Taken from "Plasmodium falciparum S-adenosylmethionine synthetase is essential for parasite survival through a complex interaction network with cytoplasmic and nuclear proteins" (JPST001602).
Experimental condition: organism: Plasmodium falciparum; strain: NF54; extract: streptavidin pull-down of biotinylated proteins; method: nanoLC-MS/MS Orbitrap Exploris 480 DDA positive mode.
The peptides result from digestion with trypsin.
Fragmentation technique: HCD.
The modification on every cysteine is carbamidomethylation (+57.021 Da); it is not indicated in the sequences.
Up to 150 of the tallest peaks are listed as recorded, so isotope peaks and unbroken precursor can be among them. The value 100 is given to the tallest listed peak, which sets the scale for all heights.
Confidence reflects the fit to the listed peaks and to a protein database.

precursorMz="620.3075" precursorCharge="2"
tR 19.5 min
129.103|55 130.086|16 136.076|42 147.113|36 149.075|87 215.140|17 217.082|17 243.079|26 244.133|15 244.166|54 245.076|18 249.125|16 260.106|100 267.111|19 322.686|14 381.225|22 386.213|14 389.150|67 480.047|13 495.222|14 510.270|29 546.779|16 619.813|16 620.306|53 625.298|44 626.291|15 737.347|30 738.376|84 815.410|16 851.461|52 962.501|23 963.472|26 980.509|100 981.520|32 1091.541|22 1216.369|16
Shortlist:
- MQEIIDEHPK	99%
Modified residues: none
Chemical formula: C53H86N14O18S
Precursor error: +3.2 ppm
Intensity explained: 74%
Bonds covered: 8 of 9
Order not shown by the fragments: M1-Q2
Fragment assignments: 260.106: b2 | 980.509: y8 | 738.376: y6 | 389.150: b3 | 129.103: y1-H2O | 244.166: y2 | 620.306: precursor(2+) | 851.461: y7 | 625.298: y5 | 147.113: y1 | 981.520: y8 13C | 510.270: y4 | 243.079: b2-NH3 | 963.472: y8-NH3 | 962.501: y8-H2O | 1091.541: y9-NH3 | 381.225: y3 | 267.111: int. EH | 245.076: int. DE | 217.082: int. DE-CO | 130.086: y1-NH3 | 495.222: int. IDEH